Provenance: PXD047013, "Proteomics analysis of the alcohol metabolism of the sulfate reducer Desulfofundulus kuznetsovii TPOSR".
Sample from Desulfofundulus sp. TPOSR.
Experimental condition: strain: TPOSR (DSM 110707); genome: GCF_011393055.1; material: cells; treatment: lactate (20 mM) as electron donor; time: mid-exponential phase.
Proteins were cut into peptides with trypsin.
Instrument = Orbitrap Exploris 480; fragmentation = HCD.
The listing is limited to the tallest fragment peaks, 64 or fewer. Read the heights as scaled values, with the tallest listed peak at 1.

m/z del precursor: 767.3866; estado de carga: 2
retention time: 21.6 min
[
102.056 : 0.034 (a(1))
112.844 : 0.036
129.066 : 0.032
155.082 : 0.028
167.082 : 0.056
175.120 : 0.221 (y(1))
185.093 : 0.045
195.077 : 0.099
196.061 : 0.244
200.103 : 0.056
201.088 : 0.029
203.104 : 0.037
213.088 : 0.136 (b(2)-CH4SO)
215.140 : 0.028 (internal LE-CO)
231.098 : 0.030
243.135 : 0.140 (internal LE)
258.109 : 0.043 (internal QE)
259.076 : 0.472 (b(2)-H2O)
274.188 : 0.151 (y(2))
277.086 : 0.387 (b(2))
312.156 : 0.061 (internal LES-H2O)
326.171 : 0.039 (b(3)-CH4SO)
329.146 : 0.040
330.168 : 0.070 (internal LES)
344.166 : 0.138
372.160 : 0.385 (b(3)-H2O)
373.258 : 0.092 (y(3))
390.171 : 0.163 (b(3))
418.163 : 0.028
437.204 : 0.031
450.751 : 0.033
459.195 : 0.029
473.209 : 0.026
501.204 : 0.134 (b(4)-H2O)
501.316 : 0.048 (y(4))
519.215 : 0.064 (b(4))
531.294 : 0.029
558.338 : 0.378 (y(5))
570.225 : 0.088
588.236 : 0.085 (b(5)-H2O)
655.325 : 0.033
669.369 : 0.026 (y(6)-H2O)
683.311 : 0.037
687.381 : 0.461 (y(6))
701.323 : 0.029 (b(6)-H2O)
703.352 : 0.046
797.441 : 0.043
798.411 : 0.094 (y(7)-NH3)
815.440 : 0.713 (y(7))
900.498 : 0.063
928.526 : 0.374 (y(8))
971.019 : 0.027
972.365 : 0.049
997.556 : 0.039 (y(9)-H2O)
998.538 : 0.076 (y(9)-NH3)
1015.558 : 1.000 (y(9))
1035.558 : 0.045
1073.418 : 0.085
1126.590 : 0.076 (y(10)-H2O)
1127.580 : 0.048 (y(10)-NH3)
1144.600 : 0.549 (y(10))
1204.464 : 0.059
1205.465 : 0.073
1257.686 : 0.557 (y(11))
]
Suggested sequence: EM[Oxidation]LESLQEGQVVR
How sure: firm, 99%
Chemical formula: C63H108N18O24S; Matched intensity: 81%; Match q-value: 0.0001; Protein: 4-hydroxy-3-methylbut-2-enyl diphosphate reductase (ispH, A0A1M6HHQ0); Location: 510-522; Observed mass: 1532.759 Da; Order taken from the database: E1-M2